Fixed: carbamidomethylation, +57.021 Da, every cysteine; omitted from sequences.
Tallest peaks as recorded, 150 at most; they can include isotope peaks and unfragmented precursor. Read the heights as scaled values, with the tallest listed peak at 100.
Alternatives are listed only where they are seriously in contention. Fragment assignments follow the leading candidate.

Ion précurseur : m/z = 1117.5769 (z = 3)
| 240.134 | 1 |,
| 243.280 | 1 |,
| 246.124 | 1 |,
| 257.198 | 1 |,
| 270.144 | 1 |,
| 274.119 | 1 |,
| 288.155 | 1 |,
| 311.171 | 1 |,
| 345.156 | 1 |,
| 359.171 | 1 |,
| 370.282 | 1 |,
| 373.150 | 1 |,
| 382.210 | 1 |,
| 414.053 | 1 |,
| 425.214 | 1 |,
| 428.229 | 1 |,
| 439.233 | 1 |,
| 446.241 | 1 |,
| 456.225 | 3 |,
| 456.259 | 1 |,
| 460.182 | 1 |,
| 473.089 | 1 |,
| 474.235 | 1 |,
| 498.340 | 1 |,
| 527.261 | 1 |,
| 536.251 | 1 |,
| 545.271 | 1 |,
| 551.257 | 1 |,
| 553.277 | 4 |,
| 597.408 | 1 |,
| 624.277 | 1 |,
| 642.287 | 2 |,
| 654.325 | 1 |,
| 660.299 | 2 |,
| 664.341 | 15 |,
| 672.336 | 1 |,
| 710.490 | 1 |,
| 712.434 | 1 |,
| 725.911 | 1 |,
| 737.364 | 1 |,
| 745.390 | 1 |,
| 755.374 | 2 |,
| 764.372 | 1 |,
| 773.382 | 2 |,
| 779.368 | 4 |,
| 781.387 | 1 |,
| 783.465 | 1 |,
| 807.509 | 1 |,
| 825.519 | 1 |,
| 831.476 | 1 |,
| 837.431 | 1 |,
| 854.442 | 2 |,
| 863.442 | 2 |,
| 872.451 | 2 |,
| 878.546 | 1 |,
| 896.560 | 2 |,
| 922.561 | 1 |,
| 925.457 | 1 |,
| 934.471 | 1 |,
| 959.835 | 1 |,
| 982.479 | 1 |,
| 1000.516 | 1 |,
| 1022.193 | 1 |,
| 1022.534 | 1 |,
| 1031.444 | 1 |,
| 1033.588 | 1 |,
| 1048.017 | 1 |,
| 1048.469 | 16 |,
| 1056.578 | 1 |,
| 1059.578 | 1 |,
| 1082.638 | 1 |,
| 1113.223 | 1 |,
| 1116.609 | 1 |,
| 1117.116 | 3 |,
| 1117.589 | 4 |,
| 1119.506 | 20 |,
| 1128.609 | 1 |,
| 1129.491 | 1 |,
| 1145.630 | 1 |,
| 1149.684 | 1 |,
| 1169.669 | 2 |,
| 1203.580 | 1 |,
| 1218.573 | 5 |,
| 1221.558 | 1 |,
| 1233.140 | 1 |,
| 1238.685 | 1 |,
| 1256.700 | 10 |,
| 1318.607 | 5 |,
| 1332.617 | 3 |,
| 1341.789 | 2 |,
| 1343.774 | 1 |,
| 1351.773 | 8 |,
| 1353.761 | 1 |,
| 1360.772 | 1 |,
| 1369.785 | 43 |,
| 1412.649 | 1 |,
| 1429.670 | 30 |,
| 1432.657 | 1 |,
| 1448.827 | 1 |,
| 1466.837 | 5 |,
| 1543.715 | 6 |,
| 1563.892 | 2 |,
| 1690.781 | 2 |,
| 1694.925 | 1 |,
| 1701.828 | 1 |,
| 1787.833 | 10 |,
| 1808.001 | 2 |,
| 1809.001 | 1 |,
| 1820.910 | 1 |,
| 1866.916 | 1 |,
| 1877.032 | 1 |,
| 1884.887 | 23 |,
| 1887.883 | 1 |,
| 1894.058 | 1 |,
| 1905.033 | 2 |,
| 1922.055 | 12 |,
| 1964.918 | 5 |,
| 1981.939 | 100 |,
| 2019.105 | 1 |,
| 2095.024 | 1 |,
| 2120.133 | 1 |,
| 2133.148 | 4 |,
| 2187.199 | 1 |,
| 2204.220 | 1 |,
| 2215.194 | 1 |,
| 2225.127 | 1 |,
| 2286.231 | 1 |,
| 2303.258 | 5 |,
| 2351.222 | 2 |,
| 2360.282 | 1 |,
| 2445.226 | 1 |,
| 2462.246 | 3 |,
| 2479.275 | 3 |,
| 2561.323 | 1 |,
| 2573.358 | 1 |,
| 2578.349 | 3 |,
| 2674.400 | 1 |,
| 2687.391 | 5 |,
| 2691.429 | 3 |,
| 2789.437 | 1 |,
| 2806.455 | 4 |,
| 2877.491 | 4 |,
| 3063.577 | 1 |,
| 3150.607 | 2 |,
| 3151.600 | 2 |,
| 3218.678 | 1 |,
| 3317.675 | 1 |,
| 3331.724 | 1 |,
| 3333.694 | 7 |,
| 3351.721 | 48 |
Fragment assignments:
mz,ion
551.257,y4
664.341,y5 +I
779.368,y6 +D
1048.469,y9 +GPD
1119.506,y10 +A
1218.573,y11 +V
1332.617,y12 +N
1429.670,y13 +P
1543.715,y14 +N
1690.781,y15 +F
1787.833,y16 +P
1884.887,y17 +P
1981.939,y18 +P
2095.024,y19 +I
1048.017,y19²⁺
2351.222,y21 +KK
2479.275,y22 +Q
2578.349,y23 +V
2691.429,y24 +L
2806.455,y25 +D
2877.491,y26 +A
3063.577,y27 +W
3150.607,y28 +S
288.155,b3 +SLS
474.235,b4 +W
545.271,b5 +A
660.299,b6 +D
773.382,b7 +L
872.451,b8 +V
1000.516,b9 +Q
1128.609,b10 +K
1256.700,b11 +K
1369.785,b12 +I
1466.837,b13 +P
1563.892,b14 +P
1808.001,b16 +PF
1922.055,b17 +N
2019.105,b18 +P
2133.148,b19 +N
2303.258,b21 +VA
2360.282,b22 +G
2687.391,b25 +PDD
1031.444,y9-NH3
1412.649,y13-NH3
1964.918,y18-NH3
2462.246,y22-NH3
2561.323,y23-NH3
2674.400,y24-NH3
2789.437,y25-NH3
270.144,b3-H2O
456.225,b4-H2O
527.261,b5-H2O
642.287,b6-H2O
755.374,b7-H2O
854.442,b8-H2O
1238.685,b11-H2O
1351.773,b12-H2O
1448.827,b13-H2O
1905.033,b17-NH3
2215.194,b20-NH3
2286.231,b21-NH3
446.241,a4
745.390,a7
1341.789,a12
1894.058,a17
246.124,int(SW-CO)
257.198,int(KK)
274.119,int(SW)
311.171,int(PNV)
345.156,int(SWA)
359.171,int(PFN)
370.282,int(KKI)
373.150,int(WAD)
382.210,int(PNVA)
425.214,int(NPNV)
439.233,int(PPPF)
460.182,int(SWAD)
498.340,int(QKKI)
553.277,int(PPPFN)
1809.001,b16 isotope
3151.600,y28 isotope
Interpretation: SLSWADLVQKKIPPPFNPNVAGPDDIRNFD
Match confidence: 0.99
Close rivals: none found
PTMs: none | Molecular formula: C153H232N40O45 | Theoretical neutral mass: 3349.7095 Da | Precursor error: -0.2 ppm | Intensity explained: 79% | Bonds covered: 24 of 29 | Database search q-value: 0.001 | Protein: Serine/threonine-protein kinase Sgk3 (SGK3, Q96BR1) | Residues: 421-450 | Species: Homo sapiens

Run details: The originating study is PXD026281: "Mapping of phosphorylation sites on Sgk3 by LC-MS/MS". In terms of species, the sample is from Homo sapiens. Affinity- and ion-exchange-purified Sgk3 was reduced, alkylated with iodoacetamide, digested with GluC in urea/ammonium bicarbonate, and desalted on C18 stagetips. Nano-LC on a C18 column with a 60 min gradient, then data-dependent HCD on a Q Exactive HF or HF-X. Conditions of this sample: strain: Sf9 insect cells (expression host); material: purified recombinant Sgk3 protein; extract: GluC digest. For digestion, Glu-C was used. Fragment m/z values are singly charged equivalents where a charge could be assigned, and as recorded otherwise.